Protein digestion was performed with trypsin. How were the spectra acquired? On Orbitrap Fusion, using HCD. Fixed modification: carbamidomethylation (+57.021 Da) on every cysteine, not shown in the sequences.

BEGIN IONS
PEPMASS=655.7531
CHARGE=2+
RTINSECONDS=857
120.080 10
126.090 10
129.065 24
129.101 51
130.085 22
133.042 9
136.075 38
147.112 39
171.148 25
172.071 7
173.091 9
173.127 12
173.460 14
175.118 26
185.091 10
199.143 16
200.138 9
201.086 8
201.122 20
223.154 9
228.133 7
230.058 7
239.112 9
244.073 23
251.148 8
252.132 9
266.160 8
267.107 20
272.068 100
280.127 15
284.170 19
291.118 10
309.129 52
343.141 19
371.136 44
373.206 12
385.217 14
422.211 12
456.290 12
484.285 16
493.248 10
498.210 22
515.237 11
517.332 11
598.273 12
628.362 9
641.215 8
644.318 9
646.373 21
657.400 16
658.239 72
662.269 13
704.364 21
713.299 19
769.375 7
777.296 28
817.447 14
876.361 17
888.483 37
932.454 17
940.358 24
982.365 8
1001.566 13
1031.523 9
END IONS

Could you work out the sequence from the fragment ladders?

Charge 2+ and m/z 655.7531 put the neutral mass of the precursor at 1309.492 Da.

Starting from water plus a proton (19.018), the y series reads from the C-terminus:
y1 147.112: +128.094 = K
y2 284.170: +137.058 = H
y4 515.237: +231.067 = maybe A + C(+57.02); order not shown
y5 662.269: +147.032 = M(+15.99)
y6 777.296: +115.027 = D
y7 940.358: +163.062 = Y
From the last y ion to the whole peptide (MH+): 370.14 = a gap (residues unknown)

The b ions, taken from the N-terminus, build up from a proton (1.007):
b? 272.068: +271.061 = a gap (residues unknown)
b? 371.136: +99.068 = V

What the steps support is [271.061 Da]VYDM(+15.99)[231.067 Da]HK; they leave the rest open.

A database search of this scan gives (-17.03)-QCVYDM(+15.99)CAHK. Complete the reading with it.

271.061 Da is (-17.03)-QC(+57.02), whose residues add up to 271.063.
231.067 Da is C(+57.02)A, whose residues add up to 231.068.
Calculated mass 1309.489 Da; observed 1309.492 Da.

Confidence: confident, 99%
Fragment matches:
147.11 → y1
284.17 → y2
515.24 → y4
662.27 → y5
777.30 → y6
940.36 → y7
272.07 → b2
371.14 → b3
129.10 → y1-18
130.09 → y1-17
266.16 → y2-18
498.21 → y4-17
598.27 → y5-64
713.30 → y6-64
876.36 → y7-64
244.07 → a2
343.14 → a3
133.04 → imm C(cam)
136.08 → imm Y